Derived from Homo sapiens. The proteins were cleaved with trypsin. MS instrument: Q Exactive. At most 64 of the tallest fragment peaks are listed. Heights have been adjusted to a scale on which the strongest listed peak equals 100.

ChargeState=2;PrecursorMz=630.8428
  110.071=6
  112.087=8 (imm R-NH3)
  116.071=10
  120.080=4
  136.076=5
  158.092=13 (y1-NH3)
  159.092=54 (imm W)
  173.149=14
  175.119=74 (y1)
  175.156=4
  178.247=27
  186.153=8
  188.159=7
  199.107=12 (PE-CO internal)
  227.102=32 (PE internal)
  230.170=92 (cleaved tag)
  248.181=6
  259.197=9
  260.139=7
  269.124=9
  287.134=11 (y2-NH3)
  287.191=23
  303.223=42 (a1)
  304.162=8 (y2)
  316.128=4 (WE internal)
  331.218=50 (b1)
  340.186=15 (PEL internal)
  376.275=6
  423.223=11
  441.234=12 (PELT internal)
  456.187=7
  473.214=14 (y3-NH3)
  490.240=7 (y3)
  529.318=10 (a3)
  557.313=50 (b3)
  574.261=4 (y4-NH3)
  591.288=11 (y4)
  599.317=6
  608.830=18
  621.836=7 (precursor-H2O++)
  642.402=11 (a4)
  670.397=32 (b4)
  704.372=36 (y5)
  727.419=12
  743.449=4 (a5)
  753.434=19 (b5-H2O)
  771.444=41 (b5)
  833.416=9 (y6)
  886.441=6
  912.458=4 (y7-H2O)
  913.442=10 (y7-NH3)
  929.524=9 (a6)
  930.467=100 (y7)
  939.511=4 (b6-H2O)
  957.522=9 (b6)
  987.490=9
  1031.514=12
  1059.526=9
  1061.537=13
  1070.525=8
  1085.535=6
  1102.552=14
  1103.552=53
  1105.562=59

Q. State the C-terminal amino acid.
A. Arginine, R.

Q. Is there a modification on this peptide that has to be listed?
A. Yes. To be listed: a TMT 6/10/11-plex tag on the N-terminus.

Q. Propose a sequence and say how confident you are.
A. (+229.16)-TPELTWER, 0.99